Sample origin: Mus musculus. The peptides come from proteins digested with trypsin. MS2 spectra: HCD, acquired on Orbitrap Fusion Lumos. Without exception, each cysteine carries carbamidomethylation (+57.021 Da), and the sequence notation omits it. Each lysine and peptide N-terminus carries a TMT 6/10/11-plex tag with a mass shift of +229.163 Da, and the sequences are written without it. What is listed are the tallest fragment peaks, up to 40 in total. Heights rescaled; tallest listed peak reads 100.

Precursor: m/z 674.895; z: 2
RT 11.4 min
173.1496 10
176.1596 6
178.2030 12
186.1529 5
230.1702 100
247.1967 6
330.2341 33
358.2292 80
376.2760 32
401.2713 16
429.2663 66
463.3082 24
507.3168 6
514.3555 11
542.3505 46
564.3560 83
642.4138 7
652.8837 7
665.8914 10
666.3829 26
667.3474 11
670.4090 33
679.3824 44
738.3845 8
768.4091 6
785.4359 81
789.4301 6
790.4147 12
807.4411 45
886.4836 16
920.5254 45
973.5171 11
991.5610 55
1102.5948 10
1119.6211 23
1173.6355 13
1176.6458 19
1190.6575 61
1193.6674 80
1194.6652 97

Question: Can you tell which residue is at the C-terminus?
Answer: Lysine, K.

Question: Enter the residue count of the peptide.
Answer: 8 residues.

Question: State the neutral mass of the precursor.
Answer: Computed: 1347.775 Da. Method: (m/z − 1.00728) × 2.

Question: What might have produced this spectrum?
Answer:
  QALQDTSK, very strong, 99%

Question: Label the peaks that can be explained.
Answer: [(376.2760, "y1"), (463.3082, "y2"), (564.3560, "y3"), (679.3824, "y4"), (807.4411, "y5"), (920.5254, "y6"), (991.5610, "y7"), (358.2292, "b1"), (429.2663, "b2"), (542.3505, "b3"), (670.4090, "b4"), (785.4359, "b5"), (886.4836, "b6"), (973.5171, "b7"), (789.4301, "y5-H2O"), (790.4147, "y5-NH3"), (768.4091, "b5-NH3"), (330.2341, "a1"), (401.2713, "a2"), (514.3555, "a3"), (642.4138, "a4"), (665.8914, "prec-H2O++"), (666.3829, "prec-NH3++"), (230.1702, "tag ion")]

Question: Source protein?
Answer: 2-hydroxyacyl-CoA lyase 1 (Hacl1, Q9QXE0), residues 547 to 554.

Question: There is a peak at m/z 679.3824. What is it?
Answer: m/z 679.3824 represents y4, namely the last 4 residues (DTSK), charge 1+.

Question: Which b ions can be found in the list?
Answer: b1, b2, b3, b4, b5, b6 and b7.

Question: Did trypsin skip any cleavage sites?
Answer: None were missed.